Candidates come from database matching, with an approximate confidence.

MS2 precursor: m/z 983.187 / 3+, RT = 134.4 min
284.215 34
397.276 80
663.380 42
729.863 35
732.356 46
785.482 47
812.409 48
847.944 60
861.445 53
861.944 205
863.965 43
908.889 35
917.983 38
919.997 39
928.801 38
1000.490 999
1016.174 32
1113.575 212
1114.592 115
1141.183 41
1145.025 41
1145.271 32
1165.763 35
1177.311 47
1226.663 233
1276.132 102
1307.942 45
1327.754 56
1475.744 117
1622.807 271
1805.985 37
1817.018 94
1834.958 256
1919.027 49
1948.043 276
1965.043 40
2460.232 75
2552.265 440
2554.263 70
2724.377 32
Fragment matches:
397.276  b4
729.863  b13-NH3++
785.482  b7
861.445  b15++
917.983  b16++
1000.490  y9
1113.575  y10
1226.663  y11
1276.132  y22++
1475.744  b13
1622.807  b14
1834.958  b16
1948.043  b17
Top hit: ILGIPYKNNDLSM(+15.99)FVLLPNDIDGLEK
Posterior probability: 90%
Modifications: oxidation on M13 | Molecular formula: C134H215N31O41S | Intensity explained: 59% | Bond coverage: 7 of 25 | Protein: Serpin B13 (SERPINB13, Q9UIV8) | Position in protein: 232-257 | Organism: Homo sapiens | Order taken from the database: I1-I4, P5-K7, N8-M13, P18-K26

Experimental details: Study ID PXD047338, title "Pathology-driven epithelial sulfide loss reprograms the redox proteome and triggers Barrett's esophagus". Organism of origin: Homo sapiens. Protease for the digest: trypsin. Instrument for these spectra: timsTOF Pro 2.